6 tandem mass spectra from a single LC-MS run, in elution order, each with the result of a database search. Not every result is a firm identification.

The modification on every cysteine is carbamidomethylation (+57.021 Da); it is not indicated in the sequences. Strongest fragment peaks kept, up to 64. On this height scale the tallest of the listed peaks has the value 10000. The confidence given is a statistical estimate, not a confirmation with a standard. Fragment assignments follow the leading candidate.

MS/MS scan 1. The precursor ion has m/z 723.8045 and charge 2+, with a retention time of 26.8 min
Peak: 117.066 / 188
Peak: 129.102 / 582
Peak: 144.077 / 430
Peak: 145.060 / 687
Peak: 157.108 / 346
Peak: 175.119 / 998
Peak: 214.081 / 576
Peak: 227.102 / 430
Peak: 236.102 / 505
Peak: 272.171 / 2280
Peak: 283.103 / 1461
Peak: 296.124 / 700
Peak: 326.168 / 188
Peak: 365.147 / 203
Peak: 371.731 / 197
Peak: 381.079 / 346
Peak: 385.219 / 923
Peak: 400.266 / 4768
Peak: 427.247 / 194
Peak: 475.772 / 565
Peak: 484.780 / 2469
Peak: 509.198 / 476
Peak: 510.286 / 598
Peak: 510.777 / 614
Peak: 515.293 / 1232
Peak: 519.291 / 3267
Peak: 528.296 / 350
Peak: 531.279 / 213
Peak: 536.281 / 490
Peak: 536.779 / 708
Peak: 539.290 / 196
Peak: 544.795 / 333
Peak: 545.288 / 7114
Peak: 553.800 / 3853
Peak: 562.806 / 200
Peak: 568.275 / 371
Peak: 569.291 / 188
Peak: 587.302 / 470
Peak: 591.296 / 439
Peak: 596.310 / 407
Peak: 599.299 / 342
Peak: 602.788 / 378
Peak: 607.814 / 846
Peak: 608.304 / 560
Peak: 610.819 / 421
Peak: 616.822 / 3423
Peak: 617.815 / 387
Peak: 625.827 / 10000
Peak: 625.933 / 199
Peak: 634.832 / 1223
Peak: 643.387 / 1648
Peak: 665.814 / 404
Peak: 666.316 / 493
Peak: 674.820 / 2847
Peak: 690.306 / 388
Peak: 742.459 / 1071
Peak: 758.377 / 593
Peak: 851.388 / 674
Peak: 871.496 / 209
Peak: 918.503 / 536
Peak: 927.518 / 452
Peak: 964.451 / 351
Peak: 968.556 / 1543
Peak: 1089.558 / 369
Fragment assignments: 175.119 [y1+], 272.171 [y2+], 400.266 [y3+], 515.293 [y4+], 643.387 [y5+], 742.459 [y6+], 371.731 [y6++], 871.496 [y7+], 968.556 [y8+], 484.780 [y8++], 568.275 [y9++], 145.060 [b2+], 157.108 [y1-H2O+], 427.247 [y7-H2O++], 475.772 [y8-H2O++], 519.291 [y9-H3PO4++], 602.788 [y10-H3PO4++], 214.081 [b3-H3PO4+], 381.079 [b4-H3PO4+], 117.066 [a2+], 674.820 [precursor-H3PO4++], 326.168 [internal PEV], 569.291 [internal PEVKD]
Interpretation: SGS(ph)S(ph)PEVKDKPR (prob. 95%) / S(ph)GSS(ph)PEVKDKPR (prob. 5%)
The peaks do not settle the modification site.
PTMs: phosphorylation on S3 and phosphorylation on S4 | Organism: Homo sapiens | Precursor neutral mass: 1445.594 Da

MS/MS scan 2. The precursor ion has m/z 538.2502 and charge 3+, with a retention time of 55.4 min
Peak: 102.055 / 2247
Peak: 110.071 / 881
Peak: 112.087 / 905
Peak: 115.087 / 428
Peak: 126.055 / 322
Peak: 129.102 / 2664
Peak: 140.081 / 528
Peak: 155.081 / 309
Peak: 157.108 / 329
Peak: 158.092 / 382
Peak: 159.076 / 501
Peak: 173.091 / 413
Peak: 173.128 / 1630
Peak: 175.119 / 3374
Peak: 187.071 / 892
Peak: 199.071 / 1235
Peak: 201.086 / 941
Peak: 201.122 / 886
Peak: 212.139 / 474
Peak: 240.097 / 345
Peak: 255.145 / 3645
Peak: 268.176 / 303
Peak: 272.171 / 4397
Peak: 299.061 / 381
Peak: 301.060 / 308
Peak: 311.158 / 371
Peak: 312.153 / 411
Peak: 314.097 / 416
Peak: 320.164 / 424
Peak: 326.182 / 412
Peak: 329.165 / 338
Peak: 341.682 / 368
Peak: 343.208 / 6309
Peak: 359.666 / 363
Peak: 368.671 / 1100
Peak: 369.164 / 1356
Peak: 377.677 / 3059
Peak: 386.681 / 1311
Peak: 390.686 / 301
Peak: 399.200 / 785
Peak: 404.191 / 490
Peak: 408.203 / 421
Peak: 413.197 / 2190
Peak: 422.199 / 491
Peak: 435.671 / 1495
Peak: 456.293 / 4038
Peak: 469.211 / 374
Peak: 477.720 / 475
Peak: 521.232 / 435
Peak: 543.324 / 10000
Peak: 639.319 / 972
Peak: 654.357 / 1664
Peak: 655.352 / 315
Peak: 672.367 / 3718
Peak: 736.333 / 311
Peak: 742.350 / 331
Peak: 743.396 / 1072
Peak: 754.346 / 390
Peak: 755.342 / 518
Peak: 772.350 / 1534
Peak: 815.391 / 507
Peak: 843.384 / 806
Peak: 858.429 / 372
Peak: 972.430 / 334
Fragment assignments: 175.119 [y1+], 272.171 [y2+], 343.208 [y3+], 456.293 [y4+], 543.324 [y5+], 672.367 [y6+], 858.429 [y8+], 435.671 [b7++], 157.108 [y1-H2O+], 158.092 [y1-NH3+], 255.145 [y2-NH3+], 326.182 [y3-NH3+], 654.357 [y6-H2O+], 268.176 [b2-NH3+], 329.165 [b6-H3PO4++], 386.681 [b7-H3PO4++], 422.199 [b8-H3PO4++], 972.430 [b9-H3PO4+], 159.076 [internal DA-CO], 173.091 [internal AE-CO], 173.128 [internal SL-CO], 187.071 [internal DA], 201.086 [internal AE], 201.122 [internal SL], 102.055 [imm. E], 112.087 [imm. R-NH3]
Interpretation: KRS(ph)SSEDAESLAPR (prob. 35%) / KRSS(ph)SEDAESLAPR (prob. 35%) / KRSSS(ph)EDAESLAPR (prob. 30%)
The peaks do not settle the modification site.
Organism: Homo sapiens | Precursor neutral mass: 1611.729 Da

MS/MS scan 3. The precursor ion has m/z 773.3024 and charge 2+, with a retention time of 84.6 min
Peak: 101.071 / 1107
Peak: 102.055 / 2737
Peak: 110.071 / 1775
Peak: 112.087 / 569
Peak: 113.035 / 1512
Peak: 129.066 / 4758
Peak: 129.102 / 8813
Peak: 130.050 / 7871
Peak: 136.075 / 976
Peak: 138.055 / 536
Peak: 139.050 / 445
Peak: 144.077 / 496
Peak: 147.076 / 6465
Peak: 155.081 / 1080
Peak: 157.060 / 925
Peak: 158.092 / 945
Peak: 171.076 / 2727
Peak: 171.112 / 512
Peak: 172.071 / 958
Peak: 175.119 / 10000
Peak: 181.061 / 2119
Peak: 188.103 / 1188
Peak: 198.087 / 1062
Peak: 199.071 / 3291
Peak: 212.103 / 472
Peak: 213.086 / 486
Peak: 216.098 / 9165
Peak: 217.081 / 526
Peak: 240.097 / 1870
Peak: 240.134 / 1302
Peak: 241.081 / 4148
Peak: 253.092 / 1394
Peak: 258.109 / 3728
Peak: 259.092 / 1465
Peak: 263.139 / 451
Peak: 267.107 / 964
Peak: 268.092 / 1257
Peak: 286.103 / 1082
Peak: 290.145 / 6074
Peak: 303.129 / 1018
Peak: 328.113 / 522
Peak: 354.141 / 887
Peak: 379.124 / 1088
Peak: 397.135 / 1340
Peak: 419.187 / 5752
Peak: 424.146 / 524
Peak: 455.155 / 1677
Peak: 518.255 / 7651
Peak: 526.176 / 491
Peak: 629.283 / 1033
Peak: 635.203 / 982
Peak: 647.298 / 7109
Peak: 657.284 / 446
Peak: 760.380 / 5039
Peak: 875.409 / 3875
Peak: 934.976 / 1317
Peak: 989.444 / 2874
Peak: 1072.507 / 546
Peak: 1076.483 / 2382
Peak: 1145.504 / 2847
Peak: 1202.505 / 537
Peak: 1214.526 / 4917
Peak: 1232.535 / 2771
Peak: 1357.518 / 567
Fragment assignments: 175.119 [y1+], 290.145 [y2+], 419.187 [y3+], 518.255 [y4+], 647.298 [y5+], 760.380 [y6+], 875.409 [y7+], 989.444 [y8+], 1076.483 [y9+], 216.098 [b2+], 303.129 [b3+], 158.092 [y1-NH3+], 629.283 [y5-H2O+], 1145.504 [y10-H3PO4+], 1232.535 [y11-H3PO4+], 198.087 [b2-H2O+], 199.071 [b2-NH3+], 286.103 [b3-NH3+], 188.103 [a2+], 102.055 [imm. E], 112.087 [imm. R-NH3]
Interpretation: TNSS(ph)SNDLEVEDR (prob. 85%)
PTMs: phosphorylation on S4 | Organism: Homo sapiens | Precursor neutral mass: 1544.590 Da

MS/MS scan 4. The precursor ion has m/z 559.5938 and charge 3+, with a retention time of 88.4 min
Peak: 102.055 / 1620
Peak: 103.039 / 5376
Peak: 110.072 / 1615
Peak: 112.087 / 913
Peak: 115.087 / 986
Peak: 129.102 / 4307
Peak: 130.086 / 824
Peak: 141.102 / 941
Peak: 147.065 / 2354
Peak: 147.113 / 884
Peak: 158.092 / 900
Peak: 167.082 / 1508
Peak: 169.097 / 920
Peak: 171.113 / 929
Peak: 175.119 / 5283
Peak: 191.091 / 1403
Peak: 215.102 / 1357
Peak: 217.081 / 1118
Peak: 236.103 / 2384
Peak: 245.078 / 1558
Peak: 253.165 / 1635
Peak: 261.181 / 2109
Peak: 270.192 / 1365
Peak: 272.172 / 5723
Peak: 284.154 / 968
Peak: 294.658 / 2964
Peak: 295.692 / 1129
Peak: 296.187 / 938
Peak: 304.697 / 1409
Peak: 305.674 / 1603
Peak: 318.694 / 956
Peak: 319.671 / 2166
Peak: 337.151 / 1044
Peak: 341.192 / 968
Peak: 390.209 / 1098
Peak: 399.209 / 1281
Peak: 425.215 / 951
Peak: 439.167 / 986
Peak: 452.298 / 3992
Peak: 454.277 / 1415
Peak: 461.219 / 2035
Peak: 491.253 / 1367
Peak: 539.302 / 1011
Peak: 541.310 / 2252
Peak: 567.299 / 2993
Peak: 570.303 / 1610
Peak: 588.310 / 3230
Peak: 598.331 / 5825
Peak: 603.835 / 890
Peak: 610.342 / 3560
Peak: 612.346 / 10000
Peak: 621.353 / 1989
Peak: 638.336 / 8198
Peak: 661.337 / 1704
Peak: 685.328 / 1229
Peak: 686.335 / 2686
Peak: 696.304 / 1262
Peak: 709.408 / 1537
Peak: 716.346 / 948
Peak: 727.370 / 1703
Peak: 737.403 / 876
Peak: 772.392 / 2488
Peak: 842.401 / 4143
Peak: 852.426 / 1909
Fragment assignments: 175.119 [y1+], 272.172 [y2+], 439.167 [y3+], 696.304 [y6+], 399.209 [b4+], 567.299 [b6+], 284.154 [b6++], 638.336 [b7+], 319.671 [b7++], 737.403 [b8+], 852.426 [b9+], 158.092 [y1-NH3+], 341.192 [y3-H3PO4+], 454.277 [y4-H3PO4+], 541.310 [y5-H3PO4+], 598.331 [y6-H3PO4+], 727.370 [y7-H3PO4+], 842.401 [y8-H3PO4+], 539.302 [a6+], 610.342 [a7+], 709.408 [a8+], 102.055 [imm. E], 112.087 [imm. R-NH3]
Interpretation: GRNAPAAVDEGSIS(ph)PR (prob. 90%)
PTMs: phosphorylation on S14 | Organism: Homo sapiens | Precursor neutral mass: 1675.760 Da

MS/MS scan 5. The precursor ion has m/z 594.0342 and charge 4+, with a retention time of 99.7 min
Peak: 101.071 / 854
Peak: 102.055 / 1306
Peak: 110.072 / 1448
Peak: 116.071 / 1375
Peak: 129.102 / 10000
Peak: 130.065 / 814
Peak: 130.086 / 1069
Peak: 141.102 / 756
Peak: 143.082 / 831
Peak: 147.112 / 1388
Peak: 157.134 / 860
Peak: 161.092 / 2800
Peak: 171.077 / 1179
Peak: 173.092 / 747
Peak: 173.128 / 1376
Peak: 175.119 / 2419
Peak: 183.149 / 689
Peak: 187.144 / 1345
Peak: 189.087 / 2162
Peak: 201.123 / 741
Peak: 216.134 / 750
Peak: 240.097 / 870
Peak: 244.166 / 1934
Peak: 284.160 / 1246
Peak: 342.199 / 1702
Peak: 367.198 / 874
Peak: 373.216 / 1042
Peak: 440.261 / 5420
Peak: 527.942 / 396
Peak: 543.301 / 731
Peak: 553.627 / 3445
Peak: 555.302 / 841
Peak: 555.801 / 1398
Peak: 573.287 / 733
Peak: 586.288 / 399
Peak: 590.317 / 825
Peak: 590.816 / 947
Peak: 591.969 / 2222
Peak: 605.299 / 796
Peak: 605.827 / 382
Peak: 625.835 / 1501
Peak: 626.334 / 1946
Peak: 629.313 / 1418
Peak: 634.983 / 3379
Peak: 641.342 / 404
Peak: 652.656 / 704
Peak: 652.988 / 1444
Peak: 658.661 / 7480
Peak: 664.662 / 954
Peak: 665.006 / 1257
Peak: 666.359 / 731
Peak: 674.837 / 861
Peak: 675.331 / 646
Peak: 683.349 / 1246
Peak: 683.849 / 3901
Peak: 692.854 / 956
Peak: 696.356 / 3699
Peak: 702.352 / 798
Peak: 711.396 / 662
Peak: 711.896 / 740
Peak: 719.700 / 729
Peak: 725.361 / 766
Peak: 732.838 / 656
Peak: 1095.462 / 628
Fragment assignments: 175.119 [y1+], 342.199 [y6++], 440.261 [y8++], 586.288 [y15+++], 189.087 [b2+], 543.301 [y10-H3PO4++], 171.077 [b2-H2O+], 284.160 [b3-H2O+], 161.092 [a2+], 102.055 [imm. E], 110.072 [imm. H]
Interpretation: TSLAEDSCLGRHS(ph)PVPRPASR (prob. 80%) / TSLAEDS(ph)CLGRHSPVPRPASR (prob. 10%)
The peaks do not settle the modification site.
Organism: Homo sapiens | Precursor neutral mass: 2372.108 Da

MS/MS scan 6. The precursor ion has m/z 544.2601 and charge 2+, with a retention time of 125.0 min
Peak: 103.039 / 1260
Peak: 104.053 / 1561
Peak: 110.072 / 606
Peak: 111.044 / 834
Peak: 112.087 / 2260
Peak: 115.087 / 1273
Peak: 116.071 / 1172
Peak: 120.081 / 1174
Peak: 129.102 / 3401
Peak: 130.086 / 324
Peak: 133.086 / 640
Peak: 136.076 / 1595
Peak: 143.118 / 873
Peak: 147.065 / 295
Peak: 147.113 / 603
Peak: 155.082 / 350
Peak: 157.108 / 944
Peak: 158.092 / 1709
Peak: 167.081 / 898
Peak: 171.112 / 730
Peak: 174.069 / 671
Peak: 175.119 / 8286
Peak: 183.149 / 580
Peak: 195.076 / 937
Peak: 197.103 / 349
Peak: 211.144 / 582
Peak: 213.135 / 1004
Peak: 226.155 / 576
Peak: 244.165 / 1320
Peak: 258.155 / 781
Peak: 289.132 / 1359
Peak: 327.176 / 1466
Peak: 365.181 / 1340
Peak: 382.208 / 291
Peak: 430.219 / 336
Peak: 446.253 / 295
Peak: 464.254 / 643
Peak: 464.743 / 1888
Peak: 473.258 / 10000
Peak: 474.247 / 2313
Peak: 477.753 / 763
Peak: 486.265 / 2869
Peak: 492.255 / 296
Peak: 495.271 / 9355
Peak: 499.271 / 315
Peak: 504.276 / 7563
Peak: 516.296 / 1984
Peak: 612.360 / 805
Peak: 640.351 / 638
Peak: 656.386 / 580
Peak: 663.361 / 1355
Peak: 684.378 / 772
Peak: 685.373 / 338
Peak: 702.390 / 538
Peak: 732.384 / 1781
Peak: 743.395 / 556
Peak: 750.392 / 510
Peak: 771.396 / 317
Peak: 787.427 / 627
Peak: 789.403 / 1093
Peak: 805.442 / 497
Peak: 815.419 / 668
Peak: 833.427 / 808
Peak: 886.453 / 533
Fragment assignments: 175.119 [y1+], 516.296 [y4+], 663.361 [y5+], 258.155 [b2+], 157.108 [y1-H2O+], 158.092 [y1-NH3+], 289.132 [y2-NH3+], 499.271 [y4-NH3+], 732.384 [y6-H3PO4+], 833.427 [y7-H3PO4+], 327.176 [b3-H3PO4+], 474.247 [b4-H3PO4+], 684.378 [b6-H3PO4+], 815.419 [b7-H3PO4+], 495.271 [precursor-H3PO4++], 104.053 [imm. M], 112.087 [imm. R-NH3], 120.081 [imm. F]
Interpretation: RTS(ph)FPLMR (prob. 95%)
PTMs: phosphorylation on S3 | Organism: Homo sapiens | Precursor neutral mass: 1086.506 Da

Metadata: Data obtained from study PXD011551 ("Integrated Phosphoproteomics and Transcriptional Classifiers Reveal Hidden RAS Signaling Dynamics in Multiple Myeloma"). Sample source (organism): Homo sapiens. Conditions of this sample: health: multiple myeloma; strain: AMO-1; extract: phosphopeptide enrichment (Fe3+-IMAC). Protease: trypsin. Precursors were fragmented using HCD; instrument: Q Exactive Plus.